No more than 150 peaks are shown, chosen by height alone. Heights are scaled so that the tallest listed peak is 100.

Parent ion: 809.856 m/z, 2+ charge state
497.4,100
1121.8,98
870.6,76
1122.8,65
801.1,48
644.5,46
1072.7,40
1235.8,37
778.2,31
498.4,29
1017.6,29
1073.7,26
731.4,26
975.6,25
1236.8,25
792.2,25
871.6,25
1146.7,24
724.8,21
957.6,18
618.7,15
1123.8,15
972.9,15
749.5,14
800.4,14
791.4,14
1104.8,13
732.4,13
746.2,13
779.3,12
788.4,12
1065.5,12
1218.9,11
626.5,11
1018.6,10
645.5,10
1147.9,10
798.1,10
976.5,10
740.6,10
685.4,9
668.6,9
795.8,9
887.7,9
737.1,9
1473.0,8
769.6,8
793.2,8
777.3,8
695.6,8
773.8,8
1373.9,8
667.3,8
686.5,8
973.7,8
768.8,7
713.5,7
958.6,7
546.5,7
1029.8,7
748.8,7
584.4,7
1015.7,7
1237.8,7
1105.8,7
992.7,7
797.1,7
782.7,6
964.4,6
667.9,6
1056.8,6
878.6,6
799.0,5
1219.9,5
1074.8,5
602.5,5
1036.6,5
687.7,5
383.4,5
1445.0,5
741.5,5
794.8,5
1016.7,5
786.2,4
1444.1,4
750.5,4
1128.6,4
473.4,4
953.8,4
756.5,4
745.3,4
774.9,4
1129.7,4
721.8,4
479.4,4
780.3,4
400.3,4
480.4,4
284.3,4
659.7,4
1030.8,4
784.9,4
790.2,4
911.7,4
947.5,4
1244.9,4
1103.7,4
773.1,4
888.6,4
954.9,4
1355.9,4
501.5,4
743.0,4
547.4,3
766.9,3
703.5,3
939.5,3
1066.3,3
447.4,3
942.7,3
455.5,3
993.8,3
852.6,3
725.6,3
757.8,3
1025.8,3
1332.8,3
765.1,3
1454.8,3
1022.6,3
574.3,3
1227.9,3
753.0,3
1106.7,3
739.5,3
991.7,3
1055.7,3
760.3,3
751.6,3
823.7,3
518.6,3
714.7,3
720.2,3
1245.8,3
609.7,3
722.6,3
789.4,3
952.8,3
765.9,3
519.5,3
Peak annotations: y5+ at 547.4 | y6+ +P at 644.5 | y8+ +PE at 870.6 | y9+ +M[Oxidation] at 1017.6 | y10+ +E at 1146.7 | y11+ +W at 1332.8 | y13++ +TG at 746.2 | b6+ at 602.5 | b7+ +M[Oxidation] at 749.5 | b9+ +PE at 975.6 | b10+ +P at 1072.7 | y6-H2O+ at 626.5 | y7-NH3+ at 756.5 | y8-H2O+ at 852.6 | b5-H2O+ at 455.5 | b6-H2O+ at 584.4 | b7-H2O+ at 731.4 | b9-H2O+ at 957.6 | b14-H2O+ at 1454.8 | prec-H2O++ at 801.1 | y6+ M+1 at 645.5 | b7-H2O+ M+1 at 732.4 | b7+ M+1 at 750.5 | y8+ M+1 at 871.6 | b9-H2O+ M+1 at 958.6 | b9+ M+1 at 976.5 | y9+ M+1 at 1018.6 | b10+ M+1 at 1073.7 | y10+ M+1 at 1147.9
Top hit: AGTGWEM[Oxidation]PEPGDEVK
Confidence: confident, 99%
Alternatives: none close
Molecular formula: C69H103N17O26S
Matched intensity: 33%
Bonds covered: 7 of 14
Precursor neutral mass: 1617.697 Da

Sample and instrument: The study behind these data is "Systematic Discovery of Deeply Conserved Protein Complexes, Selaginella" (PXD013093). organism=Selaginella moellendorffii. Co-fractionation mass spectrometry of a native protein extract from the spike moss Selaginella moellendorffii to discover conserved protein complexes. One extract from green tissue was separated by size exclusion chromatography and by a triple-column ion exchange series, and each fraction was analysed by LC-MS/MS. Conditions of this sample: run type: fraction series; material: green tissue; extract: native protein extract, size exclusion chromatography; fraction: SEC fraction 20. The digest was prepared with trypsin. Tandem mass spectra were obtained on Orbitrap Fusion Lumos. The fragment scans are low resolution (about ±0.5 m/z).